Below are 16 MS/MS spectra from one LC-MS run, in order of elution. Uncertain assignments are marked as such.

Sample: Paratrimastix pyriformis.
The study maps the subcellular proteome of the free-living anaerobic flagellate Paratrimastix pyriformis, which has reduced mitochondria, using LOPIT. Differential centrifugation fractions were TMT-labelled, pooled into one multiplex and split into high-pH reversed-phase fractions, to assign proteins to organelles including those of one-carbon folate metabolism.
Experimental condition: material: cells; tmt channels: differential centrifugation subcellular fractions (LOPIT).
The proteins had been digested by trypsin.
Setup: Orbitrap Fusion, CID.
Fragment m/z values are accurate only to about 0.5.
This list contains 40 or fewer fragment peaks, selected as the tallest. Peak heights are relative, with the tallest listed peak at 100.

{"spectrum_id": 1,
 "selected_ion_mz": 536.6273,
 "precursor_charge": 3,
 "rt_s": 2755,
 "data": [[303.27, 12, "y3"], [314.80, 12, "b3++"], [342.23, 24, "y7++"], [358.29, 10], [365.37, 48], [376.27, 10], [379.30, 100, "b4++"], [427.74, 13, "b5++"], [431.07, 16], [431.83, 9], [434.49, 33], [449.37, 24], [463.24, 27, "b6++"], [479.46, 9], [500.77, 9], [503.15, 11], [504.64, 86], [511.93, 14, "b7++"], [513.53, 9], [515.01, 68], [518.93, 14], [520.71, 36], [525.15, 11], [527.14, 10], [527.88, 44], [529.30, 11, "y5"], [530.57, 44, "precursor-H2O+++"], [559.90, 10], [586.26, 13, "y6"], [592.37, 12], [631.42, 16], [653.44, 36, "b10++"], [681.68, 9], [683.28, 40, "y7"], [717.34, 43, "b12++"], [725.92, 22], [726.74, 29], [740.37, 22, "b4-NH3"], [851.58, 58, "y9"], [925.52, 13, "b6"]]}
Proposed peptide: [TMT6plex]-IREEPAPGPEGAR - 99%
Formula: C66[13C]4H115N20[15N]O22
Calculated mass: 1606.8630 Da
Matched intensity: 46%
Organism: Paratrimastix pyriformis
Measured neutral mass: 1606.860 Da
Order taken from the database: I1-E3, P9-E10, G11-A12

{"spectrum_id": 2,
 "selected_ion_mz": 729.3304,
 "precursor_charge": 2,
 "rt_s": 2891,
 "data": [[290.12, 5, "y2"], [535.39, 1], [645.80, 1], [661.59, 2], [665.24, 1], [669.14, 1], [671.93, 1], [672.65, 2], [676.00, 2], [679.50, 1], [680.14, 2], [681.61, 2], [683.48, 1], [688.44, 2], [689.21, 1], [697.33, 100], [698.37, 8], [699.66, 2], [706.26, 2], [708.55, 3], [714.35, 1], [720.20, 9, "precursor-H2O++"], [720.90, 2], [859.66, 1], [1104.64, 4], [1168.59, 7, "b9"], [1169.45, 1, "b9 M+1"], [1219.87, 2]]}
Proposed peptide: [TMT6plex]-SAFAGM[Oxidation]NEDDR - 60%
Measured neutral mass: 1456.646 Da

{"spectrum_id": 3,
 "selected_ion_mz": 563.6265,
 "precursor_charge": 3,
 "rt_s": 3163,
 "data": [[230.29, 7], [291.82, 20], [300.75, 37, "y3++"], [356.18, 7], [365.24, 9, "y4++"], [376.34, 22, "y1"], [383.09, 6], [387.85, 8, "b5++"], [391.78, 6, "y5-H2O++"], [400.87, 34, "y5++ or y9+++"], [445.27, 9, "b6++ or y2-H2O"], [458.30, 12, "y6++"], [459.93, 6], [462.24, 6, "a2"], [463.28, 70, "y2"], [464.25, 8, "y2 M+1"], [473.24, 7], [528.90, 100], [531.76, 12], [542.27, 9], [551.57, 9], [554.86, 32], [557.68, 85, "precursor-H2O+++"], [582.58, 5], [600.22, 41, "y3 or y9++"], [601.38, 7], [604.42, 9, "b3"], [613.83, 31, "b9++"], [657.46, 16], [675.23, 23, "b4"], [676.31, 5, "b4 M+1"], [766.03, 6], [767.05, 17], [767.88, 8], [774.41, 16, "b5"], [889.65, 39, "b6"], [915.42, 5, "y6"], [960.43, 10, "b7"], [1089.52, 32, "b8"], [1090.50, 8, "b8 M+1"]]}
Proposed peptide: [TMT6plex]-EMNAVDAEHSK[TMT6plex] - 99%
Formula: C65[13C]8H119N17[15N]2O24S
Calculated mass: 1687.8605 Da
Matched intensity: 66%
Organism: Paratrimastix pyriformis
Measured neutral mass: 1687.858 Da
Order taken from the database: E1-N3

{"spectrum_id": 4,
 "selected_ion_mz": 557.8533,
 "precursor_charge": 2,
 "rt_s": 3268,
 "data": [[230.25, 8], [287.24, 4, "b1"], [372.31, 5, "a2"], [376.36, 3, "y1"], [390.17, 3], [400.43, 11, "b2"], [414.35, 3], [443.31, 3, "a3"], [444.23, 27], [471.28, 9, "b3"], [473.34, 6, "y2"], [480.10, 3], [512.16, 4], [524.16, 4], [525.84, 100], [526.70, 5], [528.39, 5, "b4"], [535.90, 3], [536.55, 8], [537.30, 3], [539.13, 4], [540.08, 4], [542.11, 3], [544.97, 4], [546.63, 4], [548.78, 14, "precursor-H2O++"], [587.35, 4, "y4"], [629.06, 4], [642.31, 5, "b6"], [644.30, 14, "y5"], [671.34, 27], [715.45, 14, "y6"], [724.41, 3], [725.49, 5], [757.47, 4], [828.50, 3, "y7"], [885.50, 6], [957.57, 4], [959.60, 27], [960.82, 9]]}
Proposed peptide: [TMT6plex]-GLAGGGPK[TMT6plex] - 99%
Formula: C44[13C]8H89N11[15N]2O13
Calculated mass: 1113.6912 Da
Matched intensity: 27%
Organism: Paratrimastix pyriformis
Measured neutral mass: 1113.692 Da
Order taken from the database: none

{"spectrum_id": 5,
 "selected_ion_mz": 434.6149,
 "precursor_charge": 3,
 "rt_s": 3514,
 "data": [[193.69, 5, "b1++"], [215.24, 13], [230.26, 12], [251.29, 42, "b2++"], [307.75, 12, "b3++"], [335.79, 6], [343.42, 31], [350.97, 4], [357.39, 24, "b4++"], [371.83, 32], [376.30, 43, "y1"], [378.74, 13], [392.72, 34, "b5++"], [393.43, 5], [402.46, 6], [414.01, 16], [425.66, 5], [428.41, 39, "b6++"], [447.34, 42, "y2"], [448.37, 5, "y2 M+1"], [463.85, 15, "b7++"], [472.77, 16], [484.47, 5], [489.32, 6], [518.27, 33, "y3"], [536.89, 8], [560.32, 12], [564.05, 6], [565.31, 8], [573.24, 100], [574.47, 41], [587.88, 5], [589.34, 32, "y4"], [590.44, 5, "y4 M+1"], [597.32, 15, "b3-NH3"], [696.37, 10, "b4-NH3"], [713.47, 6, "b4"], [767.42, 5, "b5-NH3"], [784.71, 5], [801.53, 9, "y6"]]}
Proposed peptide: [TMT6plex]-RDLVAAAK[TMT6plex] - 99%
Formula: C52[13C]8H106N14[15N]2O15
Calculated mass: 1300.8233 Da
Matched intensity: 52%
Organism: Paratrimastix pyriformis
Measured neutral mass: 1300.823 Da
Order taken from the database: none

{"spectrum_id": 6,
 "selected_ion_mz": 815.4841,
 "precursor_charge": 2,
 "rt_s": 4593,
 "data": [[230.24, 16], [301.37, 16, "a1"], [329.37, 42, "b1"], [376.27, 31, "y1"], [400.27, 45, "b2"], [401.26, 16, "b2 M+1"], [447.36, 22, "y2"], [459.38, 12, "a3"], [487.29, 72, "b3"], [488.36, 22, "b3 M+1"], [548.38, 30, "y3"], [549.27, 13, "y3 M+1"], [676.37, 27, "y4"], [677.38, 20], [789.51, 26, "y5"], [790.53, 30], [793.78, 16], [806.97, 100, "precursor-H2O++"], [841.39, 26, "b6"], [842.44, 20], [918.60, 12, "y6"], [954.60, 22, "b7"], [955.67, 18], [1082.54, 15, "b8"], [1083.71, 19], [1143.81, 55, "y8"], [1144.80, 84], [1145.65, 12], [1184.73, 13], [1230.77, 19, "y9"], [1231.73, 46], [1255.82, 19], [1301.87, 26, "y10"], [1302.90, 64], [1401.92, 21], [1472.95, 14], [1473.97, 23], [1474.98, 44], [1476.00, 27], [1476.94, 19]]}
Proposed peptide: [TMT6plex]-VASPQELQTAK[TMT6plex] - 99%
Formula: C66[13C]8H126N16[15N]2O22
Calculated mass: 1628.9503 Da
Matched intensity: 55%
Organism: Paratrimastix pyriformis
Measured neutral mass: 1628.954 Da
Order taken from the database: P4-Q5

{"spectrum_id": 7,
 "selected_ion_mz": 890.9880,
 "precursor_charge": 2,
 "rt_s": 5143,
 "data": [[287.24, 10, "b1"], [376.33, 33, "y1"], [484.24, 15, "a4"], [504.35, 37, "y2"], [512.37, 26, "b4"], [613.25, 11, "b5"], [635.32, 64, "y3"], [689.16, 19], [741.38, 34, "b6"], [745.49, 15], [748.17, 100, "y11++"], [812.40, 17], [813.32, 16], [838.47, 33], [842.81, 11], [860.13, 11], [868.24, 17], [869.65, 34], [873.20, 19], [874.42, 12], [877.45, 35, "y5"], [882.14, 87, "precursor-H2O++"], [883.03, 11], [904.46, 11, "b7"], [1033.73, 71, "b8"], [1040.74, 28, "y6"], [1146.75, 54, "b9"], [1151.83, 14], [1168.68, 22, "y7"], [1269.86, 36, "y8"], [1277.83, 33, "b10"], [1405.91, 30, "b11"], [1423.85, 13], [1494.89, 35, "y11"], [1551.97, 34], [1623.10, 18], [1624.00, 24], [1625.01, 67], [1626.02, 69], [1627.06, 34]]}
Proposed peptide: [TMT6plex]-GPGATQYEIMQK[TMT6plex] - 99%
Formula: C73[13C]8H131N17[15N]2O23S
Calculated mass: 1779.9595 Da
Matched intensity: 61%
Organism: Paratrimastix pyriformis
Measured neutral mass: 1779.961 Da
Order taken from the database: P2-A4

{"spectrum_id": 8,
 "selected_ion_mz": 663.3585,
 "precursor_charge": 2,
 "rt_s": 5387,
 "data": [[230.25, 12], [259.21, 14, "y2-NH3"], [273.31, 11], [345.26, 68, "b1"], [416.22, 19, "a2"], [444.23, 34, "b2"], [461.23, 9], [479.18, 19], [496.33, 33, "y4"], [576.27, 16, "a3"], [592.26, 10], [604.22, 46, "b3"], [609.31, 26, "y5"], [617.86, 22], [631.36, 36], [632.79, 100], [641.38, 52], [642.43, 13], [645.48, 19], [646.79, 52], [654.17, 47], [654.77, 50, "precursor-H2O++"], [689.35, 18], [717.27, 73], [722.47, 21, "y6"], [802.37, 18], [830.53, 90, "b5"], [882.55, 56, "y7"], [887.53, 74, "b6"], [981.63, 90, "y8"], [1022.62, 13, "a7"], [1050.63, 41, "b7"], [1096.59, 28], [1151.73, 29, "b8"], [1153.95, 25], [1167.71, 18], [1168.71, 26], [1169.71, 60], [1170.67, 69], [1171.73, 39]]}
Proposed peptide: [TMT6plex]-DVC[Carbamidomethyl]IIGYTR - 99%
Formula: C55[13C]4H97N14[15N]O17S
Calculated mass: 1324.7012 Da
Matched intensity: 48%
Organism: Paratrimastix pyriformis
Measured neutral mass: 1324.702 Da
Order taken from the database: none

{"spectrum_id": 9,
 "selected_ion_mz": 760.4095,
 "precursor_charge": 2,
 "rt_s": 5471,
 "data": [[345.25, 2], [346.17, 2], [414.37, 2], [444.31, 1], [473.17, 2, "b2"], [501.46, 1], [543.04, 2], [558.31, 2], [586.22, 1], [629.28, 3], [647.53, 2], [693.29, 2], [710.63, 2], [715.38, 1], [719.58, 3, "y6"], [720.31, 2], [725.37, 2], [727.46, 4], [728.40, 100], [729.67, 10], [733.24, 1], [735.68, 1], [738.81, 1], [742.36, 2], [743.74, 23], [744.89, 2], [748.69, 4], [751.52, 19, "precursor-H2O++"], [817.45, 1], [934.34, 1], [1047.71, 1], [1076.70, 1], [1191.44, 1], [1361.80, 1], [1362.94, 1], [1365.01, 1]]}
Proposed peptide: [TMT6plex]-NELSGALNGLM[Oxidation]R - 90%
Formula: C60[13C]4H111N18[15N]O21S
Calculated mass: 1518.8027 Da
Matched intensity: 11%
Organism: Paratrimastix pyriformis
Measured neutral mass: 1518.804 Da
Order taken from the database: N1-E2, L3-A6, L7-R12

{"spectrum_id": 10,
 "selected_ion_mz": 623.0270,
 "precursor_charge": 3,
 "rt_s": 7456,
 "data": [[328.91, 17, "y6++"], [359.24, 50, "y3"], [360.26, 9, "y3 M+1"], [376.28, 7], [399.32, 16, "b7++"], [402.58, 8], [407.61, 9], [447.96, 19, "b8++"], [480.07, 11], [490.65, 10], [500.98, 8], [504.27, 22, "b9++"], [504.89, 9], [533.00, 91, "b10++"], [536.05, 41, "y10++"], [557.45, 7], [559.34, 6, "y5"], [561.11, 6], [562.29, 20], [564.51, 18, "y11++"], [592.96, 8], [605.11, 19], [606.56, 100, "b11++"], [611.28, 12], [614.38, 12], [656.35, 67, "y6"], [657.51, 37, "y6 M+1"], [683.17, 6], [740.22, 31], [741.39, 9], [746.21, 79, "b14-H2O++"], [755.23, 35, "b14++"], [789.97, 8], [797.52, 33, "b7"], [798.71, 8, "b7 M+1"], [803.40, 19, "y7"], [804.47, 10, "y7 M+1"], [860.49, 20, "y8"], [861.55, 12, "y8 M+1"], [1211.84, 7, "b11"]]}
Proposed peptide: [TMT6plex]-TAGPALGPLGFPTVPSR - 99%
Formula: C83[13C]4H140N21[15N]O23
Calculated mass: 1866.0566 Da
Matched intensity: 78%
Organism: Paratrimastix pyriformis
Measured neutral mass: 1866.059 Da
Order taken from the database: T1-L6, T13-V14, P15-R17

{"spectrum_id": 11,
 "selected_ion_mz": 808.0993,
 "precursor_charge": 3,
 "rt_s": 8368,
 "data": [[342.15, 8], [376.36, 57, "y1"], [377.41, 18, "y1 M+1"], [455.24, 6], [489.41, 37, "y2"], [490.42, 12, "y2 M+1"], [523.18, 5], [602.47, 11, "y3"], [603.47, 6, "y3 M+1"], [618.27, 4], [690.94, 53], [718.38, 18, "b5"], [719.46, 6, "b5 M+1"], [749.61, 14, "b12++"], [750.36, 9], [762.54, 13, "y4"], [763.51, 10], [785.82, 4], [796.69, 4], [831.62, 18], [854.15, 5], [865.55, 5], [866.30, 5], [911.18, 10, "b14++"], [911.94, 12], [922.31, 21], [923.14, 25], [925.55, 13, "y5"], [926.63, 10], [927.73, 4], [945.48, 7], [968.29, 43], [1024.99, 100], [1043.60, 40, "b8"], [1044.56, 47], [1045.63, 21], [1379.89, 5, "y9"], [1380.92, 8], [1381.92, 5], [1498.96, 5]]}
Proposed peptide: [TMT6plex]-VNGM[Oxidation]APEVPEDIYC[Carbamidomethyl]LIK[TMT6plex] - 90%
Formula: C102[13C]8H178N22[15N]2O32S2
Calculated mass: 2421.2690 Da
Matched intensity: 37%
Organism: Paratrimastix pyriformis
Measured neutral mass: 2421.276 Da
Order taken from the database: V1-A5, P6-V8, P9-I12

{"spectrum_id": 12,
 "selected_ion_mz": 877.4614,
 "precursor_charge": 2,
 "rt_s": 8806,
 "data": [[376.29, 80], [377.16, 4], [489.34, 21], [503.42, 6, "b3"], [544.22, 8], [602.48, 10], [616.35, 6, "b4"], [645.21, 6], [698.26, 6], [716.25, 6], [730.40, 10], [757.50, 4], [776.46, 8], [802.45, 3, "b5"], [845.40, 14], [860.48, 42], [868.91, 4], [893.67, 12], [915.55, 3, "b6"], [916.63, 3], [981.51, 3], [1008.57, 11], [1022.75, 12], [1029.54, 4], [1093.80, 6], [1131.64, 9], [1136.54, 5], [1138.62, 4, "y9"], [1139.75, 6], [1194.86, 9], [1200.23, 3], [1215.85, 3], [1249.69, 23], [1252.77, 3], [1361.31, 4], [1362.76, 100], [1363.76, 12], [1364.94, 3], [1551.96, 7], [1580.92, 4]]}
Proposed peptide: [TMT6plex]-AAMIWILGEYSDR - 90%
Formula: C77[13C]4H125N18[15N]O22S
Calculated mass: 1752.9072 Da
Matched intensity: 5%
Organism: Paratrimastix pyriformis
Measured neutral mass: 1752.908 Da
Order taken from the database: A1-M3, L7-R13

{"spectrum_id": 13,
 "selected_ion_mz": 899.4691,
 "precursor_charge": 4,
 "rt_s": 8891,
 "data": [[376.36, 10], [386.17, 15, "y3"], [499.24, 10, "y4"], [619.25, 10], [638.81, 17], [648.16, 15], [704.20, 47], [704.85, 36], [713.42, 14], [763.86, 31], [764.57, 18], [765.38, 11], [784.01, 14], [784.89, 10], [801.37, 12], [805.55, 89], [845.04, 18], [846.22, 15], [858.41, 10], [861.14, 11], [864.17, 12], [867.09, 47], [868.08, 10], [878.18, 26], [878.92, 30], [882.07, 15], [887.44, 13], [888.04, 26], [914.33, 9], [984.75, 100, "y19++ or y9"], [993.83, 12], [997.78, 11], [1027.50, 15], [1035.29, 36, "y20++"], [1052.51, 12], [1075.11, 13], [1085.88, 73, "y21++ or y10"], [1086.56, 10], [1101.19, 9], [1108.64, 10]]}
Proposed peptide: [TMT6plex]-ANPGVVDEVTTITTPGEC[Carbamidomethyl]IGAVVTEEGVAINPR - 60%
Measured neutral mass: 3593.847 Da

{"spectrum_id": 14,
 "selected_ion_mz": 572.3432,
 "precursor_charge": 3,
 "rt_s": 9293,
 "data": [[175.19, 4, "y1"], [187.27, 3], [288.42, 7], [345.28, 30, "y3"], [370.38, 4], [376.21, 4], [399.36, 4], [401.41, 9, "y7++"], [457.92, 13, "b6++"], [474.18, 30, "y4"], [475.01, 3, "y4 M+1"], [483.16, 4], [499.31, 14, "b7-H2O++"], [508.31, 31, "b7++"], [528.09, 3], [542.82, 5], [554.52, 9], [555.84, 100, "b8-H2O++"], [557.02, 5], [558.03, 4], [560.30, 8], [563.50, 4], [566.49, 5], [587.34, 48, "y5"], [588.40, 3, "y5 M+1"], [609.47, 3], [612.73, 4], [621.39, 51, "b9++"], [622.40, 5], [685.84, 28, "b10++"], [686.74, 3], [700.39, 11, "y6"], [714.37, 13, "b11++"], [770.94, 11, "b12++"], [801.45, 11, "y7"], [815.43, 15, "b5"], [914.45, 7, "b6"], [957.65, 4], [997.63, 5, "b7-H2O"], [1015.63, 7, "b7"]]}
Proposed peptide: [TMT6plex]-ILETEVTLLEGLR - 99%
Formula: C74[13C]4H136N17[15N]O24
Calculated mass: 1714.0079 Da
Matched intensity: 84%
Organism: Paratrimastix pyriformis
Measured neutral mass: 1714.008 Da
Order taken from the database: I1-E5

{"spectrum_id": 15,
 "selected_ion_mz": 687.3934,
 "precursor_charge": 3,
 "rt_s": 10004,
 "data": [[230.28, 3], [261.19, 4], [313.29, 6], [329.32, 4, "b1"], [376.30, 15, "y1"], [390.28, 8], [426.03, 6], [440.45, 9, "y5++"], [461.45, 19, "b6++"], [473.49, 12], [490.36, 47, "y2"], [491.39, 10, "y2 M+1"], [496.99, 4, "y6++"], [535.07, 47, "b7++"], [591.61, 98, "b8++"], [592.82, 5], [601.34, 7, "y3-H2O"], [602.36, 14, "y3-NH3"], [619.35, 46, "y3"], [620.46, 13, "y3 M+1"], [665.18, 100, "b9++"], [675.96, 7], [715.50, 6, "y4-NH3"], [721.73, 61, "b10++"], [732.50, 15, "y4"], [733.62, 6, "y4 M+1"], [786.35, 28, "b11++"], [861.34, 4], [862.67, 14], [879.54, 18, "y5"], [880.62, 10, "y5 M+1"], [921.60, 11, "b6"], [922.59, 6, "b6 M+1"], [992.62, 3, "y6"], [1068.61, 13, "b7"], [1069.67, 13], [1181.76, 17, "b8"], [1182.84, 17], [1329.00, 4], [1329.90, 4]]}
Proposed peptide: [TMT6plex]-VPYFNAFIFLENK[TMT6plex] - 99%
Formula: C96[13C]8H152N18[15N]2O23
Calculated mass: 2059.1548 Da
Matched intensity: 86%
Organism: Paratrimastix pyriformis
Measured neutral mass: 2059.158 Da
Order taken from the database: P2-A6

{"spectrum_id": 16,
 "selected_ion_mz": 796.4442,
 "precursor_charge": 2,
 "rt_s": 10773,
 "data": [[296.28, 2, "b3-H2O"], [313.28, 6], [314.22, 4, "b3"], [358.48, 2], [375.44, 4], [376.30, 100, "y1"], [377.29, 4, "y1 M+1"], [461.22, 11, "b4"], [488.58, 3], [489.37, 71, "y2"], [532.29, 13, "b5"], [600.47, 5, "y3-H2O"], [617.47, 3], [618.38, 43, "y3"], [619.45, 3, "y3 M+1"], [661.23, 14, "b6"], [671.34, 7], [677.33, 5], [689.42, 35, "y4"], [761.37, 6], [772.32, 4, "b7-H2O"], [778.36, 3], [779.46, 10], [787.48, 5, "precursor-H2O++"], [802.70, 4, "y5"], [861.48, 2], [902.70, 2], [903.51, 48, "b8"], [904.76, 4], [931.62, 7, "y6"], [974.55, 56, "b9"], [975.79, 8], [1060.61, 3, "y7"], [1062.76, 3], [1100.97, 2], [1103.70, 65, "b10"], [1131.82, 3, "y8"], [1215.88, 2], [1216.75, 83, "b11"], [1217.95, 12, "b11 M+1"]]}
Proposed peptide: [Acetyl]-ASLFAEELAELK[TMT6plex] - 99%
Formula: C70[13C]4H119N14[15N]O23
Calculated mass: 1590.8708 Da
Matched intensity: 89%
Organism: Paratrimastix pyriformis
Measured neutral mass: 1590.874 Da
Order taken from the database: A1-L3